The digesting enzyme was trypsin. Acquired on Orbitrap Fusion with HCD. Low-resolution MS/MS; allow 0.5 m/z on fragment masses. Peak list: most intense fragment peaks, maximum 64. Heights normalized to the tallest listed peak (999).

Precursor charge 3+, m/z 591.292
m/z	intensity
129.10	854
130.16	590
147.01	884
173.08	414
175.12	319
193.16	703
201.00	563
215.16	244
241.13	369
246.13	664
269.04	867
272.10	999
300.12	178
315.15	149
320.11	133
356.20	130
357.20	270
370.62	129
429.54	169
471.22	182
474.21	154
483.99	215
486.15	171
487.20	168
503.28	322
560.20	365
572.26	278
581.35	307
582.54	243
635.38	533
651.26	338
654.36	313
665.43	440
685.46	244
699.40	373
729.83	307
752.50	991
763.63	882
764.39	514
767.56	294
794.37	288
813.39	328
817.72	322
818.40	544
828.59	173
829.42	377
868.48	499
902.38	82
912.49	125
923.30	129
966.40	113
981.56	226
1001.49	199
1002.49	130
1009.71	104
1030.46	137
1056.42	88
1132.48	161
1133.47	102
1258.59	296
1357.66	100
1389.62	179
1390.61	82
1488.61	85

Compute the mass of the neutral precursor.
1770.854 Da; that is (m/z − 1.00728) times 3.

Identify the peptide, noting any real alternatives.
#1 HMSDETARIIDQEVK [0.99]

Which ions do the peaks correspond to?
752.50 → y13++
147.01 → y1
763.63 → b13++
269.04 → b2
129.10 → y1-H2O
246.13 → y2
818.40 → y14++
635.38 → b11++
699.40 → b12++
241.13 → a2
651.26 → y11++
813.39 → b14++
503.28 → y4
572.26 → a5
357.20 → y3-H2O
471.22 → b4
486.15 → y4-NH3
356.20 → b3

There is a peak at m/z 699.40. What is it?
m/z 699.40 = b12++; the first 12 residues (HMSDETARIIDQ), charge 2+.

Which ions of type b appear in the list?
b2, b3, b4, b11, b12, b13 and b14.